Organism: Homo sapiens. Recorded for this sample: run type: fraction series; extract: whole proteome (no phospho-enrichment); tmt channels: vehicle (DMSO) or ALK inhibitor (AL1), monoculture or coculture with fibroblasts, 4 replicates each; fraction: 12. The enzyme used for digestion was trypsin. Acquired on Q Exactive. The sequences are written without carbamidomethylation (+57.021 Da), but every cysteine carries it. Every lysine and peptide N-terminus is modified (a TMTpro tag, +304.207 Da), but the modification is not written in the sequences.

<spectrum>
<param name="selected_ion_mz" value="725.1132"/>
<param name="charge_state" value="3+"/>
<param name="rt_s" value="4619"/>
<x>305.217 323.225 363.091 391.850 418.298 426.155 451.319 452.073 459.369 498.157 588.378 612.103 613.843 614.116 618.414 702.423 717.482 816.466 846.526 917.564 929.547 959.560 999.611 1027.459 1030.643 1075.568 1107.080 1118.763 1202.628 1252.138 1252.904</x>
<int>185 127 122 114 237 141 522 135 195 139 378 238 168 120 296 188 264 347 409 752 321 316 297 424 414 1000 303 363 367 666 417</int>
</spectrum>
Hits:
#1 ISIVEALTLLNNHK	secure, 99%
Modifications: only the fixed ones
Elemental formula: C86[13C]14H171N21[15N]4O27
Theoretical neutral mass: 2172.3127 Da
Matched intensity: 41%
Backbone bonds with an ion: 11 of 13
Protein match: NADH dehydrogenase [ubiquinone] 1 alpha subcomplex assembly factor 4 (NDUFAF4, Q9P032)
Position in protein: 114-127
Species: Homo sapiens
Neutral mass: 2172.318 Da
Peak identities: 418.298 b1, 451.319 y1, 588.378 y2, 618.414 b3, 702.423 y3, 717.482 b4, 816.466 y4, 846.526 b5, 917.564 b6, 929.547 y5, 1030.643 b7